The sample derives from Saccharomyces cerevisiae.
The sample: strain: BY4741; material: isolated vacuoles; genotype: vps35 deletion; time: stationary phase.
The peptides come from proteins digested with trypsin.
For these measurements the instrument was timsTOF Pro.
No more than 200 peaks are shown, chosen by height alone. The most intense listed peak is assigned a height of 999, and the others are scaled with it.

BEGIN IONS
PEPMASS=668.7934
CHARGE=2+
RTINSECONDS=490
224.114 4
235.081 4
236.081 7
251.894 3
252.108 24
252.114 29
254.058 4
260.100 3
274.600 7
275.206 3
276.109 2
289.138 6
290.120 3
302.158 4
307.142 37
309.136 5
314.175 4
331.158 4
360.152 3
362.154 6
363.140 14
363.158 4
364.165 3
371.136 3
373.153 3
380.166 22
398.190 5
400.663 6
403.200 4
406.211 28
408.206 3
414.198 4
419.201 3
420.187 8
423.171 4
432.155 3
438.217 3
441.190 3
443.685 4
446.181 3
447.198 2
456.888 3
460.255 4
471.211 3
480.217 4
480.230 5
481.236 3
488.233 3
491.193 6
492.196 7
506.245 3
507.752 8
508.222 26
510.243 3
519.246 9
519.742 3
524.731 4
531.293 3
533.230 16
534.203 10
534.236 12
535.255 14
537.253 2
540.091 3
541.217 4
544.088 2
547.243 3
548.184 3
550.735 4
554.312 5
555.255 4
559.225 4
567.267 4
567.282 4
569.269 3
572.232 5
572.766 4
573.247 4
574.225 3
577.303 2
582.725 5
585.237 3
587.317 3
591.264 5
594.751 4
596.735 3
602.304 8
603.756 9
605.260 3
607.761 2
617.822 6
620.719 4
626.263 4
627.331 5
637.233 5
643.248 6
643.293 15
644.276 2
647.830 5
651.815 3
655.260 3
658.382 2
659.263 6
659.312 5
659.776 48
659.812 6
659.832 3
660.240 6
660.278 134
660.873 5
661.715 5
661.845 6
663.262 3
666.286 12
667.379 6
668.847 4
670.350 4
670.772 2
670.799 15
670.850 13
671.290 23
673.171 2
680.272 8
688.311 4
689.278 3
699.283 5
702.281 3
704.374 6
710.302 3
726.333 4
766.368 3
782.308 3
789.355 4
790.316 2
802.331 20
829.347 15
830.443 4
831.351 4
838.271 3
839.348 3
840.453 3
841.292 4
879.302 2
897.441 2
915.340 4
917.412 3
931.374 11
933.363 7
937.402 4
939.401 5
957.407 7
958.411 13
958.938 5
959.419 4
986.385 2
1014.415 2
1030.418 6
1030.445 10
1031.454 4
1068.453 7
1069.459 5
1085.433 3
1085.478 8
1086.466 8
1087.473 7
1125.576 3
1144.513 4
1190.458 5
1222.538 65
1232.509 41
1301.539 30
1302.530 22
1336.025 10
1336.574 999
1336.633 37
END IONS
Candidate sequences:
1. NHQQYMEVC(cam)K (prob. 99%)
Elemental formula: C55H85N17O18S2 | Precursor mass error: +1.7 ppm | Intensity explained: 67% | Cleavages seen: 9 of 9 | From protein: Chromatin structure-remodeling complex protein RSC30 (RSC30, P38781) | Organism: Saccharomyces cerevisiae | Measured neutral mass: 1335.572 Da
Labelled peaks: 224.114: a2, 235.081: b2-NH3, 252.108: b2, 290.120: y2-NH3, 307.142: y2, 362.154: b3-H2O, 363.140: b3-NH3, 380.166: b3, 406.211: y3, 420.187: int QQY, 423.171: int QYM, 480.230: a4, 481.236: a4 iso1, 491.193: b4-NH3, 508.222: b4, 535.255: y4, 643.293: a5, 659.776: precursor-H2O++, 660.278: precursor-NH3++, 666.286: y5, 671.290: b5, 802.331: b6, 829.347: y6, 931.374: b7, 939.401: y7-H2O, 957.407: y7, 1030.445: b8, 1031.454: b8 iso1, 1068.453: y8-NH3, 1069.459: y8-NH3 iso1, 1085.478: y8, 1190.458: b9, 1222.538: y9, 1336.574: precursor